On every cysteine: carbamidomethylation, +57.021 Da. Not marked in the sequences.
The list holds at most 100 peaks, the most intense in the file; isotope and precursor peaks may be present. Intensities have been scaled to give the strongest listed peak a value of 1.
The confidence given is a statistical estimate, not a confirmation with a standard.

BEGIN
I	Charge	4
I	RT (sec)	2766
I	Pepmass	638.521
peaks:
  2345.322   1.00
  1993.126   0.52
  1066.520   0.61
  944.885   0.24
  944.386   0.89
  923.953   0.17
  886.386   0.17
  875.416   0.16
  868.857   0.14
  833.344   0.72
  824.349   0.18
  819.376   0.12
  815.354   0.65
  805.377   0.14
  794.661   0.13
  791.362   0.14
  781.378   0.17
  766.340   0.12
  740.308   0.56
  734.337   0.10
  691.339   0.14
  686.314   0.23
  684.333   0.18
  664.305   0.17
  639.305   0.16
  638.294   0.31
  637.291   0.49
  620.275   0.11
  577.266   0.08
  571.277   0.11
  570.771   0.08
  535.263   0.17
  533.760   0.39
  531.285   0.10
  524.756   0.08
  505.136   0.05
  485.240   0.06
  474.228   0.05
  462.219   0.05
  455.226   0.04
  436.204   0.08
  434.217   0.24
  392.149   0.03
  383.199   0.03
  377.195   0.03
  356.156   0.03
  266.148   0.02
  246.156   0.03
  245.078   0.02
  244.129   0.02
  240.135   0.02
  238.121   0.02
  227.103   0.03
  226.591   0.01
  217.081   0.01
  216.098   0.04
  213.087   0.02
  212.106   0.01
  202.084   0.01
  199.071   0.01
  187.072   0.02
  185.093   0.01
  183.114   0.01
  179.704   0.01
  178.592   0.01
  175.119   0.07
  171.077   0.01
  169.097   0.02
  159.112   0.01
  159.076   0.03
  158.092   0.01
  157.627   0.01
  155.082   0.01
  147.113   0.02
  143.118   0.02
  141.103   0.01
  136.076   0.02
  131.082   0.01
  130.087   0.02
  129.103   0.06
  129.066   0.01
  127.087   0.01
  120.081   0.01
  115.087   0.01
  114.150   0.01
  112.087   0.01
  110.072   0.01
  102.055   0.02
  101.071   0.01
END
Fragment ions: imm. Q at 101.071, imm. E at 102.055, imm. R-NH3 at 112.087, int. AG at 129.066, int. TG-CO at 131.082, a2 at 143.118, y1-NH3 at 158.092, int. TG at 159.076, y1 at 175.119, int. GE at 187.072, int. DE-CO at 217.081, int. DE at 245.078, y2 at 246.156, y3 at 377.195, y4 at 434.217, y5 at 535.263, b5 at 571.277, b12-H2O++ at 620.275, y6 at 664.305, b6 at 686.314, y13++ at 740.308, b7 at 815.354, y15-H2O++ at 824.349, y15++ at 833.344, y16++ at 868.857, b8 at 886.386, b17++ at 944.386, b17++ 13C at 944.885
Possible sequences: {"GLERDDEAGEGQRDEDDETGMAR": "confident"}
Mods: none
Chemical formula: C97H155N33O46S
Matched intensity: 43%
Stretches of unproven order: G1-D5, G9-E10, G11-D17

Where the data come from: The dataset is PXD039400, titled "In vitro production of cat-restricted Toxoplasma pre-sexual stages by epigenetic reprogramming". The study's record names Homo sapiens and Toxoplasma gondii RH. Digested with trypsin. MS/MS acquired on Q Exactive HF.